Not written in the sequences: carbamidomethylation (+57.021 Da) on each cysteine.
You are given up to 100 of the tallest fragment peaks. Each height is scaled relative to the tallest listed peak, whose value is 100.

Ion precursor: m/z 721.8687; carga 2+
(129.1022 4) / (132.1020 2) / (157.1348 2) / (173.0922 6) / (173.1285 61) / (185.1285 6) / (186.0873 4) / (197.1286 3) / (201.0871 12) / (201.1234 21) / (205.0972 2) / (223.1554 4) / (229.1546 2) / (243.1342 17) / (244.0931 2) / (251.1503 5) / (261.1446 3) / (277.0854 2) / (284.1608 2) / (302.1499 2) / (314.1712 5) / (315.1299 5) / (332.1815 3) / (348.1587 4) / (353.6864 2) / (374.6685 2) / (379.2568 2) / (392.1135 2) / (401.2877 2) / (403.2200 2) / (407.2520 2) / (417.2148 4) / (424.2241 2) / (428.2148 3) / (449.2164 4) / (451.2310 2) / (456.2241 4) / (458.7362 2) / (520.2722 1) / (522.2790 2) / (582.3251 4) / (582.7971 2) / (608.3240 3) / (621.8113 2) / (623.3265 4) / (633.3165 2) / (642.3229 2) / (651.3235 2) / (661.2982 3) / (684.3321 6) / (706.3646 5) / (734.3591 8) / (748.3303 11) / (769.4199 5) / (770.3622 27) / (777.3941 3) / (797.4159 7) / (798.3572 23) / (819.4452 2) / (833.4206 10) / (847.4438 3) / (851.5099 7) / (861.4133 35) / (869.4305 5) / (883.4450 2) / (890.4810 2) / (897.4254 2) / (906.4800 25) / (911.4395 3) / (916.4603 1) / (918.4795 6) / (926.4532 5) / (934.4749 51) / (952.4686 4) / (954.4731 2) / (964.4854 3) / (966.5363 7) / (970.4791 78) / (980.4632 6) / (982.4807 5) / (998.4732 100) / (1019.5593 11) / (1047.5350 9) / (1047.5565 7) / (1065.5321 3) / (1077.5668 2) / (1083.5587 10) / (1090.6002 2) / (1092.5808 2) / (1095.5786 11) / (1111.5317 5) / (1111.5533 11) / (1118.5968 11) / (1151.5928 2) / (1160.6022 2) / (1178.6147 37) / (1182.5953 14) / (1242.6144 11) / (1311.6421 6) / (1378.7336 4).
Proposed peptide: TVM[Oxidation]EDRLHIAEL [99%]
Theoretical neutral mass: 1441.7235 Da
Precursor mass error: -0.5 ppm
Share of listed intensity explained: 71%
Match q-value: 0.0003
Residues whose order the peaks leave open: T1-V2
Peak annotations: 132.10 (y1), 157.13 (int(IA-CO)), 173.09 (int(AE-CO)), 173.13 (a2), 185.13 (int(IA)), 201.09 (int(AE)), 201.12 (b2), 223.16 (int(LH-CO)), 243.13 (y2-H2O), 251.15 (int(LH)), 261.14 (y2), 277.09 (int(M[Oxidation]E)), 284.16 (b3-CH4SO), 314.17 (y3-H2O), 332.18 (y3), 348.16 (b3), 374.67 (b6++), 392.11 (int(M[Oxidation]ED)), 407.25 (int(RLH)), 451.23 (int(HIAE)), 522.28 (int(DRLH)), 582.33 (y5), 582.80 (b10-H2O++), 621.81 (y10++), 684.33 (b6-CH4SO), 748.33 (b6), 797.42 (b7-CH4SO), 833.42 (a7), 851.51 (y7), 861.41 (b7), 934.47 (b8-CH4SO), 966.54 (y8), 970.48 (a8), 980.46 (b8-H2O), 998.47 (b8), 1047.56 (b9-CH4SO), 1077.57 (y9-H2O), 1083.56 (a9), 1095.58 (y9), 1111.55 (b9), 1118.60 (b10-CH4SO), 1178.61 (y10-CH4SO), 1182.60 (b10), 1242.61 (y10), 1311.64 (b11)

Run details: Sampled organism(s): Caenorhabditis elegans. Experimental condition: strain: syp-4::ha(ie29); gfp::cosa-1(meIs8); genotype: HA-tagged SYP-4, GFP-tagged COSA-1; material: meiotic nuclei from germline; time: young adult (48 hours after L1); medium: peptone-enriched nematode growth medium with E. coli OP50; treatment: bait: anti-HA antibody (SYP-4::HA); extract: anti-HA immunoprecipitation, in-gel digestion. The peptides come from proteins digested with chymotrypsin.